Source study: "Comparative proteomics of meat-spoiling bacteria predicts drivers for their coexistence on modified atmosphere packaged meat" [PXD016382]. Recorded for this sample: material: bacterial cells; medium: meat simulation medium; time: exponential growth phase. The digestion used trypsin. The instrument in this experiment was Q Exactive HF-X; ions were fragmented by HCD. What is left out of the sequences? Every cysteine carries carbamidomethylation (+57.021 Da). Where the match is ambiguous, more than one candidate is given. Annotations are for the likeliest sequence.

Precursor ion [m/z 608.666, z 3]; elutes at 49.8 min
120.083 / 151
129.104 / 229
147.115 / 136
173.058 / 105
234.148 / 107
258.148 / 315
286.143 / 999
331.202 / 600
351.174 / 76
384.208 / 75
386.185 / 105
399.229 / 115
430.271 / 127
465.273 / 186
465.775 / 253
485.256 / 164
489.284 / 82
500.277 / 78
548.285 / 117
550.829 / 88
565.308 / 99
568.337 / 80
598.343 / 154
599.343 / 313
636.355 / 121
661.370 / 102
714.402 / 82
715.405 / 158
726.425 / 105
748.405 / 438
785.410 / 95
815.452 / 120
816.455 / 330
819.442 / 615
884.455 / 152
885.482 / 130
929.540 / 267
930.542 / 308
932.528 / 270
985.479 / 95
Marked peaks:
imm F	120.083
y1-H2O	129.104
y1	147.115
y3	351.174
y13 3+	485.256
y5-NH3	548.285
y5	565.308
b6	726.425
y9	985.479
Call: LKENQLLTGDFTLM(ox)GK (prob. 90%)
Calculated mass: 1822.9499 Da
Bonds covered: 6 of 15
Taxon: Carnobacterium maltaromaticum
Measured neutral mass: 1822.976 Da
Residues the ladder does not order: L1-E3, N4-L6, T8-F11, T12-L13, M14-G15
Likely co-fragmented peptide: DGILTFHVPSK, 2+, precursor 607.34. Ions: b2 173.058, y2 234.148, b3 286.143, y3 331.202, b4 399.229, y4 430.271, b5 500.277, y6 714.402, y7 815.452